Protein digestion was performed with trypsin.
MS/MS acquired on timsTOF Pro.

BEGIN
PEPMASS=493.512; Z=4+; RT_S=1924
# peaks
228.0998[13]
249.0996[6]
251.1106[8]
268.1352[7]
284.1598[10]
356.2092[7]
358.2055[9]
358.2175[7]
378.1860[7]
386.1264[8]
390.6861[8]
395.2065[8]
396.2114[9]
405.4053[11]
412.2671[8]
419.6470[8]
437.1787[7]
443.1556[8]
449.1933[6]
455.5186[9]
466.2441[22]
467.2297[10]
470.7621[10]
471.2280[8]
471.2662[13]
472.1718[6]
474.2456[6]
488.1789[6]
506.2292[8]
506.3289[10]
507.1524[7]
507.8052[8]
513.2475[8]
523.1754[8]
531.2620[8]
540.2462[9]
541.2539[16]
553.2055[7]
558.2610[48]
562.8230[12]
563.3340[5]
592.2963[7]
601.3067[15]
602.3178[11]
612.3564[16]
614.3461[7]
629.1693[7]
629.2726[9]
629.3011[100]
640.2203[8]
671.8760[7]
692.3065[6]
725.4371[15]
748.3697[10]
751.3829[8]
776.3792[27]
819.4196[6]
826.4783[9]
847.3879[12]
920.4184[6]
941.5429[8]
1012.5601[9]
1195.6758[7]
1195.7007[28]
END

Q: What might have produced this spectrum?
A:
#1 RQADSAFALANTIAEHKK (prob. 0.90)

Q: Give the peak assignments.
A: {"629.3011": "b_6", "558.2610": "b_5", "776.3792": "b_7", "466.2441": "AEHK internal", "612.3564": "y_5", "601.3067": "a_6", "725.4371": "y_6", "562.8230": "y_10++", "470.7621": "y_8++", "748.3697": "a_7", "540.2462": "b_5-H2O", "826.4783": "y_7", "395.2065": "EHK internal", "471.2280": "b_4", "412.2671": "y_3", "671.8760": "y_12++", "268.1352": "b_2-NH3", "356.2092": "b_3", "1195.6758": "y_11"}

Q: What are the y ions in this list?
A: y3, y5, y6, y7, y8, y10, y11 and y12.

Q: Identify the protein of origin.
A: O-succinylhomoserine sulfhydrylase (metZ, A0A0H3C9I9), residues 266 to 283.

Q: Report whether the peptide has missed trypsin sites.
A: 2 left uncut: after R1 and K17.

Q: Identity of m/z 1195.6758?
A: The signal at m/z 1195.6758 corresponds to y_11, namely the last 11 residues (ALANTIAEHKK), charge 1+.